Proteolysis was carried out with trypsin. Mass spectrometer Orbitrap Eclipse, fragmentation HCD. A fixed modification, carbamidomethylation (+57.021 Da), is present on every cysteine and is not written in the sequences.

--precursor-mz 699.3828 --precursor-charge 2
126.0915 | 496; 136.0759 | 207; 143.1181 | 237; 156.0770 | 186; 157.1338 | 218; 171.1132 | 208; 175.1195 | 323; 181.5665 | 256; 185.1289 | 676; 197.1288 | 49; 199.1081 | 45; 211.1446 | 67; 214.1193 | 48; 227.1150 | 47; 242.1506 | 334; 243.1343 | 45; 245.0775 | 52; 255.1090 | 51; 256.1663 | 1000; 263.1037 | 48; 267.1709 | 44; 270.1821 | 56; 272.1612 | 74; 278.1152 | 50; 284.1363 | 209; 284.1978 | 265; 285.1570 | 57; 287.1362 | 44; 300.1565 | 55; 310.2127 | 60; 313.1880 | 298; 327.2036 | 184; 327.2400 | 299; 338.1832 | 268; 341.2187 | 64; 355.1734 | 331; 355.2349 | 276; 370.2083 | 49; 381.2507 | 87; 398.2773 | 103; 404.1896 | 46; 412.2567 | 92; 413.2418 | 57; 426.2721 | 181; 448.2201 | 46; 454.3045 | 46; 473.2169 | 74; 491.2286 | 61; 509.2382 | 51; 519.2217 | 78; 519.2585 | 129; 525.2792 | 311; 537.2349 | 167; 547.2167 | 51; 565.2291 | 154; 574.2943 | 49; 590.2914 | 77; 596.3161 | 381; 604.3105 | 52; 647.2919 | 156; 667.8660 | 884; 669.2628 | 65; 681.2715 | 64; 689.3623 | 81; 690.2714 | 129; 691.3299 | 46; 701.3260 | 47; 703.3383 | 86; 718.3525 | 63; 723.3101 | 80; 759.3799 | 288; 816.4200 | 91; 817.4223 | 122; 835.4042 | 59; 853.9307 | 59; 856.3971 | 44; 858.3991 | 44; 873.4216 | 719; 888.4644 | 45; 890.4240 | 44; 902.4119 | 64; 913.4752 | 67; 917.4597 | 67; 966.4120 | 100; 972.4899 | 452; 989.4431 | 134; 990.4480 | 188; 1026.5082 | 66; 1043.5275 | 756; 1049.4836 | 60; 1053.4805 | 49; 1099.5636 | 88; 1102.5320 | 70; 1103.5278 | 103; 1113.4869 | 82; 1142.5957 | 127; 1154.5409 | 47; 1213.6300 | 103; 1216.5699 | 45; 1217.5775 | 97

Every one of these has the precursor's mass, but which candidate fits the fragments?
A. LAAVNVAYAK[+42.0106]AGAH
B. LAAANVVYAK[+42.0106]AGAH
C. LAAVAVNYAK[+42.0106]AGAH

C, sequence LAAVAVNYAK[+42.0106]AGAH. Match counts for b and y ions: 13 for A, 12 for B and 16 for C.

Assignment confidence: very high
Assignments:
immonium K(ac)-NH3	126.0915
immonium Y	136.0759
immonium K(ac)	143.1181
y1	156.0770
a2	157.1338
internal-AV	171.1132
b2	185.1289
internal-VN	214.1193
y2	227.1150
internal-AK[+42.0106]	242.1506
b3	256.1663
internal-VAV	270.1821
internal-NY	278.1152
y3	284.1363
internal-AVN	285.1570
internal-AK[+42.0106]A	313.1880
a4	327.2400
internal-AVAV	341.2187
y4	355.1734
b4	355.2349
internal-AK[+42.0106]AG	370.2083
a5	398.2773
b5	426.2721
internal-AVNY	448.2201
internal-NYAK[+42.0106]	519.2585
y5	525.2792
y6	596.3161
y7	759.3799
y8-NH3	856.3971
y8	873.4216
y9	972.4899
y10-NH3	1026.5082
y10	1043.5275
y11	1142.5957
y12	1213.6300